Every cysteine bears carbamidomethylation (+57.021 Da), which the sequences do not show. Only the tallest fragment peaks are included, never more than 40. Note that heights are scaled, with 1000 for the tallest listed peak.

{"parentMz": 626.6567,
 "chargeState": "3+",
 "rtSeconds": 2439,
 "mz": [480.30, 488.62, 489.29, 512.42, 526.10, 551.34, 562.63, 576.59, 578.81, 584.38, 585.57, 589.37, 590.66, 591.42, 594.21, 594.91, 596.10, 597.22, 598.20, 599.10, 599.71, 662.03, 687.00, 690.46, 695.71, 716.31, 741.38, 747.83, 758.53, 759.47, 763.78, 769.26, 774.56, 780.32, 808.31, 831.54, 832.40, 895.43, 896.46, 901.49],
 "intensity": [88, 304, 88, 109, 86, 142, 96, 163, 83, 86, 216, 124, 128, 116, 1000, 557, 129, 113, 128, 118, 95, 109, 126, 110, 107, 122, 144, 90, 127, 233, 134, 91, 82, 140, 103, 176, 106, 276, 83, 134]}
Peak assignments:
| m/z | ion |
|---|---|
| 488.62 | y4 |
| 690.46 | y6 |
| 489.29 | y9++ |
| 901.49 | b8 |
| 594.91 | b11++ |
| 759.47 | y7-H2O |
| 589.37 | y5 or y11++ |
Peptide matches:
  LLCGKETVVTSTTEPSR, probability 0.90
Modifications: only the fixed ones
Elemental formula: C78H136N22O29S
Error: -4.3 ppm
Matched intensity: 24%
Bonds covered: 3 of 16
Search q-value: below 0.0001
Protein match: Glucosidase 2 subunit beta (PRKCSH, Q28034)
Position in protein: 488-504
Organism: Bos taurus
Measured neutral mass: 1876.948 Da

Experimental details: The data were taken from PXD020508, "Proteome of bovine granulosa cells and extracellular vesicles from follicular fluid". The biological material was derived from Bos taurus. Recorded for this sample: material: granulosa cells; setting: small antral follicles 3-6 mm; extract: SDS-PAGE 10 bands, in-gel trypsin digest. Digested with trypsin. Mass spectrometer used: LTQ Orbitrap Velos. Expect fragment mass errors of up to 0.5 m/z.